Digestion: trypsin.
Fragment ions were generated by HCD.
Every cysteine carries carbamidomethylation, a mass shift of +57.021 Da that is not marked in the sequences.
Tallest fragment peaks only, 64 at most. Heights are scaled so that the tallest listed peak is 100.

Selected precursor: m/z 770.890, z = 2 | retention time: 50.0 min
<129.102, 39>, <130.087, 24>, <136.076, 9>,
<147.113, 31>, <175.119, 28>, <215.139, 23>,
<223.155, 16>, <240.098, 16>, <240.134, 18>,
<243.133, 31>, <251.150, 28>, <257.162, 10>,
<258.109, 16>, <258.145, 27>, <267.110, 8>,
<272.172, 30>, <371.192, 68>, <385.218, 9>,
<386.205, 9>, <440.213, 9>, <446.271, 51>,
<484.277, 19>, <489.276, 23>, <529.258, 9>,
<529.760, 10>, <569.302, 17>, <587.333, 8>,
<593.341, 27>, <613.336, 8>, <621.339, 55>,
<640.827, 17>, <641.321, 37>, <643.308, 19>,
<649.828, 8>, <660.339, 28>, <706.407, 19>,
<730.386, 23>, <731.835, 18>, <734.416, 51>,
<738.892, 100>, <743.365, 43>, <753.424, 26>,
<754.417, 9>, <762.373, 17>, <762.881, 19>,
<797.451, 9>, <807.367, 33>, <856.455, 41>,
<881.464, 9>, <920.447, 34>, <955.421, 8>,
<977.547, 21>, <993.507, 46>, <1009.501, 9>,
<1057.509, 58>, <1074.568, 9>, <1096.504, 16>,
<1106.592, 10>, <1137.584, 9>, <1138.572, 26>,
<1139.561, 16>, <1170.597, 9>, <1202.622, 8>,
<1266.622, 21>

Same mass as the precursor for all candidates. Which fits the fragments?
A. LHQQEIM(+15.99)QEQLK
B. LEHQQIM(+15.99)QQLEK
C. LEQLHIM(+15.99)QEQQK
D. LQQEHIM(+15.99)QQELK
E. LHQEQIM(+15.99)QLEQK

Answer: C

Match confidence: confident
Fragment matches: precursor-CH4SO 2+ at 738.892 | b3 at 371.192 | y8 at 1057.509 | b5 at 621.339 | b6 at 734.416 | y8-CH4SO at 993.507 | y6-CH4SO at 743.365 | y7-CH4SO at 856.455 | y1-H2O at 129.102 | y10-NH3 2+ at 641.321 | y7 at 920.447 | y6 at 807.367 | y1 at 147.113 | b2 at 243.133 | y5 at 660.339 | int(LH) at 251.150 | a5 at 593.341 | y2-NH3 at 258.145 | b9 at 1138.572 | y1-NH3 at 130.087 | a2 at 215.139 | b10 at 1266.622 | precursor-NH3 2+ M+1 at 762.881 | b4 at 484.277 | y5-NH3 at 643.308 | precursor-NH3 2+ at 762.373 | y10-H2O 2+ at 640.827 | int(LH-CO) at 223.155 | int(EQ) at 258.109 | int(EQ-H2O) at 240.098 | y8 2+ M+1 at 529.760 | y2-H2O at 257.162 | y9-CH4SO at 1106.592 | y3-NH3 at 386.205 | y9 at 1170.597 | y8 2+ at 529.258 | y3-H2O at 385.218 | b7 at 881.464 | b8 at 1009.501 | b10-CH4SO at 1202.622 | y10 2+ at 649.828